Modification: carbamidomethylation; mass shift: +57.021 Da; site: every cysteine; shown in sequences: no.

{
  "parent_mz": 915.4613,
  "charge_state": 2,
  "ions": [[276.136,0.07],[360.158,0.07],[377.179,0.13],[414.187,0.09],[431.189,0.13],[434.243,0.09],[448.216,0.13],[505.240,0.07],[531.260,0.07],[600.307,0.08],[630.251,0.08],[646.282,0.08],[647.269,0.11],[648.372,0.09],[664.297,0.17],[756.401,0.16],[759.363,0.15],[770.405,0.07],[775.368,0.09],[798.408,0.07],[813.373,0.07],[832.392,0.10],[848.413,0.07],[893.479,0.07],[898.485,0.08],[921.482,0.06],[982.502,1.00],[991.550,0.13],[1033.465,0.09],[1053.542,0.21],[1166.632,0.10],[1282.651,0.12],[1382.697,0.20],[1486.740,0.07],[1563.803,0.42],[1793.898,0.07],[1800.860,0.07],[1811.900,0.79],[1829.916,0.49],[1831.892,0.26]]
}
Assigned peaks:
756.401 y6
982.502 y8 +PE
1053.542 y9 +A
1166.632 y10 +L
1382.697 y12 +TD
276.136 b2 +QF
377.179 b3 +T
448.216 b4 +A
664.297 b6 +TD
848.413 b8 +LA
360.158 b3-NH3
431.189 b4-NH3
531.260 b5-H2O
646.282 b6-H2O
647.269 b6-NH3
759.363 b7-H2O
1829.916 precursor
Best match: QFTATDLAPESAYIFR
P(correct): 90%
Matched intensity: 52%
Protein's organism: Homo sapiens
Measured neutral mass: 1828.908 Da
Residues the ladder does not order: Q1-F2, T5-D6, P9-E10, S11-R16

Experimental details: Derived from Homo sapiens. The protein sample was treated with trypsin for digestion. Mass spectrometer used: timsTOF Pro. These are deconvoluted peaks, so an ion of higher charge, the precursor included, can appear at its 1+ m/z.